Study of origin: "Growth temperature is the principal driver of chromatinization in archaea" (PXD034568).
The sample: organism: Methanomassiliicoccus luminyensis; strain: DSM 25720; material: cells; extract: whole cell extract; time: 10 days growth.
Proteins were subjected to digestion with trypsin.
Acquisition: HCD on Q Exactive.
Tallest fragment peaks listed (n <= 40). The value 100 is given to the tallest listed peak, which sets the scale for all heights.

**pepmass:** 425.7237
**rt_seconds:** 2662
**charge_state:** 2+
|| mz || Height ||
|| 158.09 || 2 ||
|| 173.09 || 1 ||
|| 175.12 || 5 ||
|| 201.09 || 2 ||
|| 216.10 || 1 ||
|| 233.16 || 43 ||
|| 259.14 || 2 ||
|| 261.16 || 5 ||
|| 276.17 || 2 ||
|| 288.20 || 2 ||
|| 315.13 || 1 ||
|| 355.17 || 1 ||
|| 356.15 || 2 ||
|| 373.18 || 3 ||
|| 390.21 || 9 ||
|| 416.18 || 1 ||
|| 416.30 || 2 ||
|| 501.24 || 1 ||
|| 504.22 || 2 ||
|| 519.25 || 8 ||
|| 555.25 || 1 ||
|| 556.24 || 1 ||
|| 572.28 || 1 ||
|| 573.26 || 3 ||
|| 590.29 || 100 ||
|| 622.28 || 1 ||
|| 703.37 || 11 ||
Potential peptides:
  FIAENTR: 99%
PTMs: none
Calculated mass: 849.4345 Da
Precursor error: -1.9 ppm
Explained intensity: 94%
Observed mass: 849.433 Da
Ion assignments: 158.09 y1-NH3 | 173.09 int(AE-CO) | 175.12 y1 | 201.09 int(AE) | 216.10 int(NT) | 233.16 a2 | 259.14 y2-NH3 | 261.16 b2 | 276.17 y2 | 315.13 int(AEN) | 373.18 y3-NH3 | 390.21 y3 | 416.18 int(AENT) | 501.24 y4-H2O | 519.25 y4 | 572.28 y5-H2O | 573.26 y5-NH3 | 590.29 y5 | 703.37 y6